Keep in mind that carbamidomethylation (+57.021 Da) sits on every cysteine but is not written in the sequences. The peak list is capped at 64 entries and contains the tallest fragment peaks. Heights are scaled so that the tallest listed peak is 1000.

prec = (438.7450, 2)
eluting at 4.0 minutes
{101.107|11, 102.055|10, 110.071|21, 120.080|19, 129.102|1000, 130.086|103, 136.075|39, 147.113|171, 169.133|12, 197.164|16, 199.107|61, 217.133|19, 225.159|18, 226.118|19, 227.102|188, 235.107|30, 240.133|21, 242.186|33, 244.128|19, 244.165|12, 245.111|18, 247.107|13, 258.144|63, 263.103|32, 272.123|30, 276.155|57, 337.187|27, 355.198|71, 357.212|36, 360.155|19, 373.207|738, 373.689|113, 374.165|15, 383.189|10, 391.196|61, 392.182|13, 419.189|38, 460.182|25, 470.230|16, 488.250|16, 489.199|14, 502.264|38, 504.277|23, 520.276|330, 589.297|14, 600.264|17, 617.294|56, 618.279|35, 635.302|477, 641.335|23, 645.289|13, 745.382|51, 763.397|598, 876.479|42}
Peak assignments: 129.10 (y1-H2O+), 373.21 (y3+), 763.40 (y6+), 635.30 (y5+), 520.28 (y4+), 227.10 (internal PE), 147.11 (y1+), 373.69 (y6-NH3++), 130.09 (y1-NH3+), 355.20 (y3-H2O+), 258.14 (y2-H2O+), 391.20 (internal KDF), 199.11 (internal PE-CO), 276.16 (y2+), 617.29 (y5-H2O+), 745.38 (y6-H2O+), 876.48 (p+), 502.26 (y4-H2O+), 357.21 (b3+), 618.28 (y5-NH3+), 242.19 (b2+), 263.10 (internal DF), 235.11 (internal DF-CO), 504.28 (b4+), 360.16 (internal DFP), 244.13 (b4-NH3++), 120.08 (Imm-F), 225.16 (b2-NH3+), 488.25 (internal KDFP), 489.20 (internal DFPE), 101.11 (Imm-K), 102.06 (Imm-E)
Top candidate: IKDFPEK
Estimated probability: 99%
Modified residues: none
Precursor mass error: +0.2 ppm
Cleavages seen: 6 of 6
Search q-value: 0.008
Neutral mass: 875.475 Da

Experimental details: Protease used: trypsin. Note that the instrument was Orbitrap Fusion Lumos.